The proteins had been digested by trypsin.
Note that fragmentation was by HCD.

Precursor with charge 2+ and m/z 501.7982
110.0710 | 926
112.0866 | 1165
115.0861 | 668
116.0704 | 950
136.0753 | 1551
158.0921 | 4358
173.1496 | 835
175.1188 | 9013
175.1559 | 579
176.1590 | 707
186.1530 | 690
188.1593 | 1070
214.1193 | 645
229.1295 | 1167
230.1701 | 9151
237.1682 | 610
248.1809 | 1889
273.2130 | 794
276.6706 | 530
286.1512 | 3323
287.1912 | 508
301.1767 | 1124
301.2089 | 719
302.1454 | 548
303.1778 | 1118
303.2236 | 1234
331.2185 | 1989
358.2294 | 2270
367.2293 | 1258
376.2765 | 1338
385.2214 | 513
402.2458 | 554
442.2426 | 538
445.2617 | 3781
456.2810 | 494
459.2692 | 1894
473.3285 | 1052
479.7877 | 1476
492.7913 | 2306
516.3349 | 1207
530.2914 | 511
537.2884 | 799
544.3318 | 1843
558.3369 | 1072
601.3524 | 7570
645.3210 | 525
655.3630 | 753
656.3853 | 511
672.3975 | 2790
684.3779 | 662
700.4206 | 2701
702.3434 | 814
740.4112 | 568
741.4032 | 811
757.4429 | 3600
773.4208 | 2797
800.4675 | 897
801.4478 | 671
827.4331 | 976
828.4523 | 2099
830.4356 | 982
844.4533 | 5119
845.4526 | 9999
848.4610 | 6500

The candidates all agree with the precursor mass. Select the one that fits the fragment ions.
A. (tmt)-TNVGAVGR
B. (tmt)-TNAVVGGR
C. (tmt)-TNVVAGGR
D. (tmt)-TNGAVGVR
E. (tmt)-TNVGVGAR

Selected: E, (tmt)-TNVGVGAR.

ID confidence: 99%
Peak annotations:
  230.1701 whole tag
  175.1188 y1
  601.3524 b4
  158.0921 y1-NH3
  445.2617 b2
  757.4429 b6
  286.1512 y3-NH3
  700.4206 b5
  492.7913 p-H2O++
  331.2185 b1
  459.2692 y5
  544.3318 b3
  303.2236 a1
  516.3349 a3
  229.1295 y2-NH3
  112.0866 immonium R-NH3
  303.1778 y3
  558.3369 y6
  214.1193 internal NV
  740.4112 b6-NH3
  402.2458 y4
  442.2426 y5-NH3
  385.2214 y4-NH3